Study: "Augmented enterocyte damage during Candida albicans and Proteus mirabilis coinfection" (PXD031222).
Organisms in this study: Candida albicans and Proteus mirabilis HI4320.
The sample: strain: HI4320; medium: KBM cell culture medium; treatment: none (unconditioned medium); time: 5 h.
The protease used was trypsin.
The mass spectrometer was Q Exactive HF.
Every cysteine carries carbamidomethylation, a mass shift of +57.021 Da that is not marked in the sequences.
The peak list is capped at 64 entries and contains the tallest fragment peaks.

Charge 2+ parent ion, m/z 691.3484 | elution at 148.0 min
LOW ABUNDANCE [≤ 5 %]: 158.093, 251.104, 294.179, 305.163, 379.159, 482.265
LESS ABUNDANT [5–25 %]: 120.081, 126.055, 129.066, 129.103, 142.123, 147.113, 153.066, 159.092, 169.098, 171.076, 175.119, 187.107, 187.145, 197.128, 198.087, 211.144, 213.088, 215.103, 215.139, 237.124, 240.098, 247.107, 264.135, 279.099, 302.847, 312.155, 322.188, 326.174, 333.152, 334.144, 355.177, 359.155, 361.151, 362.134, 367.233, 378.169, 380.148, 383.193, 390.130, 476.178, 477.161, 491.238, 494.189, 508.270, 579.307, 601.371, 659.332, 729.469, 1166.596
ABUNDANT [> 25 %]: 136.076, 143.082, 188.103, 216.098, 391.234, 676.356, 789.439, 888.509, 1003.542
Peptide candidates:
1. NTYDVIPAWFR: secure, 99%
Molecular formula: C66H92N16O17
Calculated monoisotopic mass: 1380.6826 Da
Mass error: -0.3 ppm
Protein: Lipopolysaccharide core biosynthesis glycosyl transferase (PMI3172, B4F128)
Protein's organism: Proteus mirabilis
Peak annotations: 120.081 imm(F) | 136.076 imm(Y) | 158.093 y(1)-NH3 | 159.092 imm(W) | 169.098 PA internal | 175.119 y(1) | 187.107 DV-CO internal | 188.103 a(2) | 198.087 b(2)-H2O | 211.144 IP internal | 215.103 DV internal | 216.098 b(2) | 251.104 YD-CO internal | 279.099 YD internal | 305.163 y(2)-NH3 | 322.188 y(2) | 355.177 PAW internal | 361.151 b(3)-H2O | 362.134 b(3)-NH3 | 378.169 YDV internal | 379.159 b(3) | 380.148 TYD internal | 476.178 b(4)-H2O | 477.161 b(4)-NH3 | 491.238 y(3)-NH3 | 494.189 b(4) | 508.270 y(3) | 579.307 y(4) | 659.332 y(5)-NH3 | 676.356 y(5) | 789.439 y(6) | 888.509 y(7) | 1003.542 y(8) | 1166.596 y(9)